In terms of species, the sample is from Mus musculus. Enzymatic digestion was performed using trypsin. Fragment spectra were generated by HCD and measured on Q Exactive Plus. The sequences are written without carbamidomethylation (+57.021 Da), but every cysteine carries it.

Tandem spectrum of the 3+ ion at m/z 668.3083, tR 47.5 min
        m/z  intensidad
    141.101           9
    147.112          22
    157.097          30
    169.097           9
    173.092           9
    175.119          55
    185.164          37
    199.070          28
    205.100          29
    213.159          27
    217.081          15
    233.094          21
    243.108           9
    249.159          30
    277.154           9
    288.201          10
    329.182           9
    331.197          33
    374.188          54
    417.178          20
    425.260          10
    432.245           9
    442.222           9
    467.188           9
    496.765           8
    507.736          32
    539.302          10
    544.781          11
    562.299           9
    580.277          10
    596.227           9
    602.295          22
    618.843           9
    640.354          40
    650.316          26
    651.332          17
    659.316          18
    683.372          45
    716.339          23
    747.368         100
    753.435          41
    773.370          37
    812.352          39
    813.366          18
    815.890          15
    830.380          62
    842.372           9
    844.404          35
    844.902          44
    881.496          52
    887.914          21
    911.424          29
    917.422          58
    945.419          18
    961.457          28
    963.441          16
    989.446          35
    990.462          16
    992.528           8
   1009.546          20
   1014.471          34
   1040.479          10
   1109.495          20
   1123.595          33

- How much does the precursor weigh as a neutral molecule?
  Mass (neutral) 2001.903 Da, computed as (m/z − 1.00728) × 3.

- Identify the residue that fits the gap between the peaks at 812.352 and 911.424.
  It works out to 99.072, which fits valine (V) (residue mass 99.068).

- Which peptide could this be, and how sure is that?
  TMIVHDDVESEPAM(ox)TPSK
Confidence: 0.99

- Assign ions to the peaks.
  747.37	y7
374.19	y7++
683.37	y7-CH4SO
812.35	b7
331.20	y3
157.10	y3-H2O++
205.10	a2
911.42	b8
650.32	y6
147.11	y1
233.09	b2
1109.50	b10-H2O
417.18	internal-PAM(ox)T
963.44	y9
1040.48	b9
467.19	internal-VHDD
432.25	y4
Likely co-fragmented peptide: VLNQQLTNHIR (2+, m/z 668.38): y1 175.12, b2 213.16, y2 288.20, y3 425.26, y4 539.30, y5 640.35, y6 753.44, y7 881.50, y8 1009.55, y9 1123.60